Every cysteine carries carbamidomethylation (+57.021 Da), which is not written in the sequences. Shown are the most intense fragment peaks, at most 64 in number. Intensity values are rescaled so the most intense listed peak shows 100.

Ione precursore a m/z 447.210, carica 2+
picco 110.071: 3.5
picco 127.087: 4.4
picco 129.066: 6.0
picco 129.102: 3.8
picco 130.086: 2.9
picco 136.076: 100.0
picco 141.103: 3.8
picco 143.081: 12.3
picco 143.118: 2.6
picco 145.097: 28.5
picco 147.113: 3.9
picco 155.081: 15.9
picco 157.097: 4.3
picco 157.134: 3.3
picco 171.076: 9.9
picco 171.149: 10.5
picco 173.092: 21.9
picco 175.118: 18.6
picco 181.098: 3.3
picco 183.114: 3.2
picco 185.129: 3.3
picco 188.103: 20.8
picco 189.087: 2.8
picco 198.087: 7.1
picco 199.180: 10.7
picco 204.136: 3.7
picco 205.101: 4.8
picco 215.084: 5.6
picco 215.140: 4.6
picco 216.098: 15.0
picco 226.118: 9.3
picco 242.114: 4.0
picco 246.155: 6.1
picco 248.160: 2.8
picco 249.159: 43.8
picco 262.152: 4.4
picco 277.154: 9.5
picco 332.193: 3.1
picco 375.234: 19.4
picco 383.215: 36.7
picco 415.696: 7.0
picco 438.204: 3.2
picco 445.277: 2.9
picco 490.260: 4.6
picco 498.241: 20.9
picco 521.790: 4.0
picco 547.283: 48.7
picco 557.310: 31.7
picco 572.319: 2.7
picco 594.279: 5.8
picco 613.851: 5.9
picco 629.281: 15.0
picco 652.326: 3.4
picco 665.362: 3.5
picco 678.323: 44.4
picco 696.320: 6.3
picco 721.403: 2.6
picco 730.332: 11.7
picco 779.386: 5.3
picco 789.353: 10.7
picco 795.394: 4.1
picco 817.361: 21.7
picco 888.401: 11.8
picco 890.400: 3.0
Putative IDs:
* NTMGDLSR (high, 99%)
PTMs: none | Intensity explained: 24% | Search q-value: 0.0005 | Observed mass: 892.405 Da | Order taken from the database: N1-T2
Fragment assignments:
  175.118 y1
  188.103 a2
  198.087 b2-H2O
  216.098 b2
  262.152 y2
  375.234 y3
  438.204 precursor-H2O(2+)
  490.260 y4
  547.283 y5
  678.323 y6
Likely co-fragmented peptide: YLATASTMDHAR, 3+, precursor 446.21. Ions: y2 246.155, b2 277.154, y3 383.215, y4 498.241, y5 629.281, y6 730.332, y7 817.361, y8 888.401

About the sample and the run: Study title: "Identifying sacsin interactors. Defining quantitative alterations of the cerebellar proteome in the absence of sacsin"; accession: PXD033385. The study covers Homo sapiens and Mus musculus. Recorded for this sample: strain: C57BL/6; material: cerebellum; genotype: Sacs knockout; extract: whole tissue lysate (8 M urea); method: Orbitrap Exploris 480. Proteins were digested with trypsin. Fragmentation by HCD.